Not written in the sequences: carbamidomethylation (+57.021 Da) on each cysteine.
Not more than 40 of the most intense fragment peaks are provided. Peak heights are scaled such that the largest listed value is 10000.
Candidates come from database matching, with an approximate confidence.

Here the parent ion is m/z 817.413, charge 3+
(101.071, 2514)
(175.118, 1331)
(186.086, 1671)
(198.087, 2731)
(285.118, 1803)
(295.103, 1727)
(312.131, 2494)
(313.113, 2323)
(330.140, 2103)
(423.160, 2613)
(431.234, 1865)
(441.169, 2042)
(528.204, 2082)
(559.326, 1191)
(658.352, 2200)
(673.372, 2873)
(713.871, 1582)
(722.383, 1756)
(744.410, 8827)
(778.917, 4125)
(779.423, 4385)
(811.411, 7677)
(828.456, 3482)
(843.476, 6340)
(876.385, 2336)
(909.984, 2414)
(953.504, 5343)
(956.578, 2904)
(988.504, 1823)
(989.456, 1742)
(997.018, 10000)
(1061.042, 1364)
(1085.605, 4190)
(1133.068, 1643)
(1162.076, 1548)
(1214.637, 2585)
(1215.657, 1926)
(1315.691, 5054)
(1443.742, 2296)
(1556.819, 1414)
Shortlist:
1) QGGSQSSYVLQTEELVANKQQR (confidence 99%)
Modifications: none
Elemental formula: C102H168N32O38
Intensity explained: 90%
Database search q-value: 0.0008
Protein: Semenogelin-1 (SEMG1, P04279)
Protein's organism: Homo sapiens
Precursor neutral mass: 2449.217 Da
Explained peaks:
- 997.018: y17(2+)
- 744.410: y6
- 811.411: p-18(3+)
- 843.476: y7
- 953.504: y16(2+)
- 1315.691: y11
- 779.423: y13(2+) M+1
- 1085.605: y9
- 778.917: y13(2+)
- 828.456: y14(2+)
- 956.578: y8
- 673.372: y5
- 1214.637: y10
- 101.071: a1
- 312.131: b4-18
- 909.984: y15(2+)
- 876.385: b9-18
- 313.113: b4-17
- 1443.742: y12
- 658.352: y11(2+)
- 330.140: b4
- 528.204: b6-17
- 441.169: b5-17
- 431.234: y3
- 988.504: y17-17(2+)
- 722.383: y12(2+)
- 989.456: b10-18
- 186.086: b2
- 1133.068: y20(2+)
- 713.871: y12-17(2+)
- 1556.819: y13
- 1061.042: y18(2+)
- 175.118: y1
- 559.326: y4

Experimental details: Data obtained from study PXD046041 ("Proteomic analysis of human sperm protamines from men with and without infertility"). The biological material was derived from Homo sapiens. The sample: material: sperm; extract: acid-extracted protamines, gel bands of protamine 1 and 2. The peptides come from proteins digested with trypsin. The spectra were recorded on Orbitrap Fusion Lumos.